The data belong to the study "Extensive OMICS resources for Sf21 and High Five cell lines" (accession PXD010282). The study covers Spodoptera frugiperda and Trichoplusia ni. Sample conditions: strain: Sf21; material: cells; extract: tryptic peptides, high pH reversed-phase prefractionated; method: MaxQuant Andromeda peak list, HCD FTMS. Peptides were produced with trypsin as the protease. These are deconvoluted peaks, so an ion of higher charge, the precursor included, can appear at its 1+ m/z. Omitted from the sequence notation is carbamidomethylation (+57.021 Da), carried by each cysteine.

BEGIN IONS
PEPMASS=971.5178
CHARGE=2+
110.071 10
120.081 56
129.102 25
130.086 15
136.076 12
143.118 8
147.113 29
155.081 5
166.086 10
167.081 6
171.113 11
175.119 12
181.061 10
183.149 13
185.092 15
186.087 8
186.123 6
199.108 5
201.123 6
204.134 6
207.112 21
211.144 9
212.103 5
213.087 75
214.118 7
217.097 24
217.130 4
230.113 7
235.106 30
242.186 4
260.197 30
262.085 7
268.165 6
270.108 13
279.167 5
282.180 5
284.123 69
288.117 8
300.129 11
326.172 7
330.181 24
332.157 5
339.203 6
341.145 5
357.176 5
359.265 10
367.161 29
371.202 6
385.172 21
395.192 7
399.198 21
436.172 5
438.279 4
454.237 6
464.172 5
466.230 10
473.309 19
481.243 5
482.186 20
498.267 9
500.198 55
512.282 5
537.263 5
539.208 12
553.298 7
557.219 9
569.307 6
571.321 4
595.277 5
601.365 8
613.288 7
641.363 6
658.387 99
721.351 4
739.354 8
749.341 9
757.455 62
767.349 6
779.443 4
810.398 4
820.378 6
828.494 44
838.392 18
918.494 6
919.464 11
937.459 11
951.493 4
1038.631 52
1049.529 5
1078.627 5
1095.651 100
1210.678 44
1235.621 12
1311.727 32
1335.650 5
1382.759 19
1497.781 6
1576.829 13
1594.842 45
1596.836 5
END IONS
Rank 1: FSLPDATDGPLAVGQNVLK [99%]
Calculated monoisotopic mass: 1941.0207 Da | Cleavages seen: 16 of 18 | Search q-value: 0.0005 | Precursor neutral mass: 1941.021 Da | Stretches of unproven order: F1-S2, P10-L11
Ion assignments: 120.081 [immonium F], 129.102 [y(1)-18], 130.086 [y(1)-17], 143.118 [int(AV-28)], 147.113 [y(1)], 155.081 [int(GP)], 171.113 [int(AV)], 183.149 [int(LP-28)], 185.092 [int(PD-28)], 186.087 [int(GQ)], 186.123 [int(NV-28)], 201.123 [int(SL)], 207.112 [a(2)], 211.144 [int(LP)], 213.087 [int(PD)], 214.118 [int(NV)], 217.097 [b(2)-18], 235.106 [b(2)], 242.186 [y(2)-18], 260.197 [y(2)], 268.165 [int(GPL)], 270.108 [int(DGP)], 282.180 [int(PLA)], 284.123 [int(PDA)], 288.117 [int(DAT)], 300.129 [int(GQN)], 326.172 [int(LPD)], 330.181 [b(3)-18], 339.203 [int(GPLA)], 359.265 [y(3)], 385.172 [int(PDAT)], 399.198 [int(VGQN)], 473.309 [y(4)], 500.198 [int(PDATD)], 557.219 [int(PDATDG)], 601.365 [y(5)], 641.363 [y(6)-17], 658.387 [y(6)], 757.455 [y(7)], 828.494 [y(8)], 1038.631 [y(10)], 1078.627 [y(11)-17], 1095.651 [y(11)], 1210.678 [y(12)], 1311.727 [y(13)], 1382.759 [y(14)], 1497.781 [y(15)], 1576.829 [y(16)-18], 1594.842 [y(16)]